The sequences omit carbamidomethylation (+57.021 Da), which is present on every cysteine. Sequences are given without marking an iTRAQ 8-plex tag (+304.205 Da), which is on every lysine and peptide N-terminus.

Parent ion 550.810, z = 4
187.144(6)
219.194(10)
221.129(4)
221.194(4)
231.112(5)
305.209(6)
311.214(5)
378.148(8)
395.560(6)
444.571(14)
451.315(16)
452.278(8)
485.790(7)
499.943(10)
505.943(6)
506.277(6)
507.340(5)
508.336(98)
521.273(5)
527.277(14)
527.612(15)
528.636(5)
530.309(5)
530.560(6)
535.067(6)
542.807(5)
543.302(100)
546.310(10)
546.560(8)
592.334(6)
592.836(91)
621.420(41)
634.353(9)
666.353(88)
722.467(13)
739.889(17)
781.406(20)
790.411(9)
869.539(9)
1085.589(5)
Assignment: GRPVAANDVM[Oxidation]FTIGK
Estimated probability: 0.99
Molecular formula: C83[13C]14H162N26[15N]2O27S; Calculated monoisotopic mass: 2199.2295 Da; Intensity explained: 76%; Bonds covered: 8 of 14; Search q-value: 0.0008; Measured neutral mass: 2199.211 Da; Stretches of unproven order: G1-N7
Peak assignments: 543.302: b8++, 508.336: y2, 592.836: b9++, 666.353: b10++, 621.420: y3, 781.406: b12-H2O++, 739.889: b11++, 451.315: y1, 722.467: y4, 546.310: prec-H2O++++, 869.539: y5, 790.411: b12++, 546.560: prec-NH3++++, 485.790: b7++, 305.209: tag ion, 311.214: y3++, 1085.589: b8

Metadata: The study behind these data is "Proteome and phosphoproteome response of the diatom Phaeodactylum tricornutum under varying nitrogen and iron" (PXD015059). Sample from Phaeodactylum tricornutum. Sample details: material: cells. Enzyme used for proteolysis: trypsin. Analysis was carried out on LTQ Orbitrap Velos.